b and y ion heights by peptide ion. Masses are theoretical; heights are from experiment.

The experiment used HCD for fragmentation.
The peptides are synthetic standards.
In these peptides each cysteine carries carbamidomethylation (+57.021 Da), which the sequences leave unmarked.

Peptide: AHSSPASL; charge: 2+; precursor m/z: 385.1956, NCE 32
    110.071:34.0% (H immonium)
    132.102:100.0% (y(1)+)
    209.103:86.0% (b(2)+)
    219.134:63.0% (y(2)+)
    240.614:6.0% (b(5)++)
    296.135:32.0% (b(3)+)
    383.167:58.0% (b(4)+)
    480.220:9.0% (b(5)+)
    551.257:29.0% (b(6)+)
    638.289:8.0% (b(7)+)

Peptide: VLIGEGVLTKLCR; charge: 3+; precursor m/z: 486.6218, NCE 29
    213.160:27.0% (b(2)+)
    339.192:2.0% (y(5)++)
    383.265:2.0% (b(4)+)
    395.734:4.0% (y(6)++)
    445.268:2.0% (y(7)++)
    473.779:12.0% (y(8)++)
    538.300:9.0% (y(9)++)
    566.811:61.0% (y(10)++)
    569.329:1.0% (b(6)+)
    576.329:8.0% (y(4)+)
    623.353:100.0% (y(11)++)
    677.376:21.0% (y(5)+)
    679.895:19.0% (y(12)++)
    790.460:28.0% (y(6)+)
    889.529:3.0% (y(7)+)
    946.550:9.0% (y(8)+)
    1075.593:2.0% (y(9)+)
    1132.614:9.0% (y(10)+)

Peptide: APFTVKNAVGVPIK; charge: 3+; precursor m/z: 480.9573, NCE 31
    147.113:25.0% (y(1)+)
    169.097:20.0% (b(2)+)
    179.128:2.0% (y(3)++)
    260.197:6.0% (y(2)+)
    306.708:3.0% (y(6)++)
    316.166:6.0% (b(3)+)
    322.692:3.0% (b(6)++)
    357.250:100.0% (y(3)+)
    379.713:10.0% (b(7)++)
    456.318:9.0% (y(4)+)
    463.295:16.0% (y(9)++)
    512.829:7.0% (y(10)++)
    513.340:90.0% (y(5)+)
    516.282:11.0% (b(5)+)
    563.353:4.0% (y(11)++)
    591.338:2.0% (b(12)++)
    612.408:49.0% (y(6)+)
    636.887:7.0% (y(12)++)
    644.377:2.0% (b(6)+)
    683.445:41.0% (y(7)+)
    685.414:6.0% (y(13)++)
    758.420:11.0% (b(7)+)
    829.457:8.0% (b(8)+)
    925.583:9.0% (y(9)+)
    985.547:3.0% (b(10)+)
    1024.651:3.0% (y(10)+)
    1125.699:1.0% (y(11)+)

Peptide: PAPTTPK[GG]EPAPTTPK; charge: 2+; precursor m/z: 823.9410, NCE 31
    147.113:3.0% (y(1)+)
    169.097:21.0% (b(2)+)
    244.166:50.0% (y(2)+)
    266.150:3.0% (b(3)+)
    345.213:7.0% (y(3)+)
    367.198:7.0% (b(4)+)
    468.245:12.0% (b(5)+)
    543.314:26.0% (y(5)+)
    590.322:73.0% (y(10)++)
    640.846:34.0% (y(11)++)
    691.370:3.0% (y(12)++)
    711.404:45.0% (y(7)+)
    739.896:100.0% (y(13)++)
    775.415:15.0% (y(14)++)
    807.436:3.0% (b(7)+)
    840.446:17.0% (y(8)+)
    936.479:29.0% (b(8)+)
    1082.584:6.0% (y(9)+)
    1104.568:7.0% (b(10)+)
    1179.637:83.0% (y(10)+)
    1280.684:16.0% (y(11)+)
    1381.732:6.0% (y(12)+)
    1478.785:9.0% (y(13)+)

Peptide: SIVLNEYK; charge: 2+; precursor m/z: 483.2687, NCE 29
    147.113:4.0% (y(1)+)
    201.123:35.0% (b(2)+)
    300.192:7.0% (b(3)+)
    310.176:14.0% (y(2)+)
    383.211:1.0% (y(6)++)
    439.219:6.0% (y(3)+)
    553.262:23.0% (y(4)+)
    666.346:41.0% (y(5)+)
    765.414:100.0% (y(6)+)

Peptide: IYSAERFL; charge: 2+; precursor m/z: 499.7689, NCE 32
    132.102:1.0% (y(1)+)
    277.155:8.0% (b(2)+)
    364.187:1.0% (b(3)+)
    434.222:1.0% (b(7)++)
    435.271:5.0% (y(3)+)
    564.314:6.0% (y(4)+)
    635.351:11.0% (y(5)+)
    722.383:100.0% (y(6)+)
    867.436:6.0% (b(7)+)
    885.446:33.0% (y(7)+)

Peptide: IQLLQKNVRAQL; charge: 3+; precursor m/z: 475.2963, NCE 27
    132.102:4.0% (y(1)+)
    242.150:31.0% (b(2)+)
    355.234:10.0% (b(3)+)
    414.756:3.0% (y(7)++)
    468.318:2.0% (b(4)+)
    478.785:7.0% (y(8)++)
    487.299:6.0% (y(4)+)
    535.327:19.0% (y(9)++)
    582.864:2.0% (b(10)++)
    586.367:6.0% (y(5)+)
    591.870:100.0% (y(10)++)
    646.893:21.0% (b(11)++)
    655.899:50.0% (y(11)++)
    700.410:15.0% (y(6)+)
    828.505:9.0% (y(7)+)
    956.564:6.0% (y(8)+)
    1069.648:1.0% (y(9)+)

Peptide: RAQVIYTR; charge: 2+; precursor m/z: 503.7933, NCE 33
    175.119:100.0% (y(1)+)
    228.146:5.0% (b(2)+)
    276.167:9.0% (y(2)+)
    284.682:5.0% (b(5)++)
    356.204:9.0% (b(3)+)
    439.230:13.0% (y(3)+)
    455.272:31.0% (b(4)+)
    552.314:20.0% (y(4)+)
    568.357:67.0% (b(5)+)
    651.382:20.0% (y(5)+)
    731.420:47.0% (b(6)+)
    779.441:33.0% (y(6)+)
    832.468:38.0% (b(7)+)
    850.478:72.0% (y(7)+)